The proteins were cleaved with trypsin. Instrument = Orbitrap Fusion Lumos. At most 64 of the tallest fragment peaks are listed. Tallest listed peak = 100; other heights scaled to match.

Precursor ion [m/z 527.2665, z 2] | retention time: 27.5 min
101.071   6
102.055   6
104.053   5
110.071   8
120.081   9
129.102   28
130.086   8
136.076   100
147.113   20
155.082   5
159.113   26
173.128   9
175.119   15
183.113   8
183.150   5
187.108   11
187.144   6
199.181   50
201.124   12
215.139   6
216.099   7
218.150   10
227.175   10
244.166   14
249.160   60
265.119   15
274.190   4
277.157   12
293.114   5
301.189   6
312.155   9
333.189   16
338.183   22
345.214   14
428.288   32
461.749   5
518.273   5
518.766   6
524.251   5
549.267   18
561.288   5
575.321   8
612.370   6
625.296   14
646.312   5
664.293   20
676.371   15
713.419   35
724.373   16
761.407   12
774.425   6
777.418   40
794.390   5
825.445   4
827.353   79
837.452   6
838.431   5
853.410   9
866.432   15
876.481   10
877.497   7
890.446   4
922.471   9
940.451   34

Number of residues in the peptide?
9 residues.

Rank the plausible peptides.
{"ISEVTAN[Deamidated]YR": 0.98}

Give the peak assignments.
102.055  E immonium
136.076  Y immonium
173.128  a2
175.119  y1
183.113  b2-H2O
201.124  b2
312.155  b3-H2O
338.183  y2
524.251  y4
625.296  y5
724.373  y6
853.410  y7
940.451  y8

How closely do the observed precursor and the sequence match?
The expected m/z is 527.2642, making the error +4.4 ppm.

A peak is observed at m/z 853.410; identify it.
Peak m/z 853.410 -> y7: the last 7 residues (EVTANYR), charge 1+.

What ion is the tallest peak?
The peak at m/z 136.076 is assigned to Y immonium, which represents the immonium ion of tyrosine.